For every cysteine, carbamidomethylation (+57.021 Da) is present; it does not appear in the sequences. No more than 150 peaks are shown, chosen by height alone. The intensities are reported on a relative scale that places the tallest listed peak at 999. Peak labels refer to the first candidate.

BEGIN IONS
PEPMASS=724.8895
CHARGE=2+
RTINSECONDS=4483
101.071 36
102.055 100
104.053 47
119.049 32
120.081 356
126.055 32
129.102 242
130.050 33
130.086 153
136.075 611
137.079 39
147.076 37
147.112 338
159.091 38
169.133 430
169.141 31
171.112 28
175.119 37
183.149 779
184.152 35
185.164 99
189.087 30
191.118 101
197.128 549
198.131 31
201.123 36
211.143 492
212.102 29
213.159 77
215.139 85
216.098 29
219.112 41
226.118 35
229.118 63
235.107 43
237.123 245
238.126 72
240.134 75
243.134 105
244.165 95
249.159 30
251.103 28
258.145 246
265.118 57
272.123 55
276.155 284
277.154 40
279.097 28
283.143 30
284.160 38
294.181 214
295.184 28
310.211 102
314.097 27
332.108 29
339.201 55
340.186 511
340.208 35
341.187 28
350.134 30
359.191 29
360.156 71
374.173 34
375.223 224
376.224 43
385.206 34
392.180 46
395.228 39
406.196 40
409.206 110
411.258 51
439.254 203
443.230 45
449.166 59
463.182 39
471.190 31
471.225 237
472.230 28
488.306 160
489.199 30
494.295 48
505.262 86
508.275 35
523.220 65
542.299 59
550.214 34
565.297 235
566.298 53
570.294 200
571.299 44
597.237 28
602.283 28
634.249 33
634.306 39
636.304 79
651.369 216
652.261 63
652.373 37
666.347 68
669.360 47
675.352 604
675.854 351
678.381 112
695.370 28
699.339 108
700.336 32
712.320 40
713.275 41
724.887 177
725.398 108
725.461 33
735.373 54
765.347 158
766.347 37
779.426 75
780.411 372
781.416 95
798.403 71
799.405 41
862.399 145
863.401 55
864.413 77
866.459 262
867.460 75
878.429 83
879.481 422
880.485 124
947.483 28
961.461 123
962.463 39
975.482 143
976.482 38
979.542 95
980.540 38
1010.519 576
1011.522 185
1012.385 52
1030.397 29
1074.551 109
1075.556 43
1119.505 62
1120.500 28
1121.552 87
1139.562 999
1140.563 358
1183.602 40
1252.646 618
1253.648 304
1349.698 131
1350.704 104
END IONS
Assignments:
1139.562: y9
183.149: internal-PL-CO
1252.646: y10
136.075: immonium Y
675.352: y11^2
1010.519: y8
197.128: b2
340.186: internal-PLE
211.143: internal-PL
169.133: a2
879.481: y7
780.411: y6
1140.563: y9 isotope
675.854: y11^2 isotope
147.112: y1
1253.648: y10 isotope
276.155: y2
258.145: y2-H2O
129.102: y1-H2O
471.225: internal-PLEM
375.223: y3
651.369: y5
439.254: b4
570.294: b5
1011.522: y8 isotope
724.887: precursor^2
488.306: y4
130.086: y1-NH3
1349.698: y11
880.485: y7 isotope
961.461: b8
1074.551: b9
699.339: internal-PLEMVE
243.134: internal-LE
1350.704: y11 isotope
310.211: b3
102.055: immonium E
185.164: internal-LV-CO
781.416: y6 isotope
1121.552: y9-H2O
505.262: internal-VEYL
215.139: internal-LE-CO
213.159: internal-LV
798.403: b7
360.156: internal-EMV
666.347: y11-H2O^2
523.220: internal-MVEY
229.118: internal-VE
542.299: a5
411.258: a4
669.360: b6
104.053: immonium M
392.180: internal-VEY
571.299: b5 isotope
376.224: internal-YLV
1075.556: b9 isotope
799.405: b7 isotope
406.196: internal-EYL
277.154: internal-YL
962.463: b8 isotope
137.079: immonium Y isotope
652.373: y5 isotope
201.123: internal-VE-CO
184.152: internal-PL-CO isotope
374.173: internal-LEM
700.336: internal-PLEMVE isotope
198.131: b2 isotope
249.159: internal-YL-CO
489.199: internal-EMVE
341.187: internal-PLE isotope
472.230: internal-PLEM isotope
Peptide matches:
* VPLEMVEYLVEK, high, 99%
Elemental formula: C67H109N13O20S
Error: +0.8 ppm
Bonds covered: 11 of 11
Measured neutral mass: 1447.764 Da

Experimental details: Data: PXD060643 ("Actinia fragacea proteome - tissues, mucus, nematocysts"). The biological material was derived from Actinia fragacea. The sample: material: nematocysts; extract: SDT buffer protein extract, trypsin digest. Cleaved with trypsin. For these measurements the instrument was Q Exactive HF.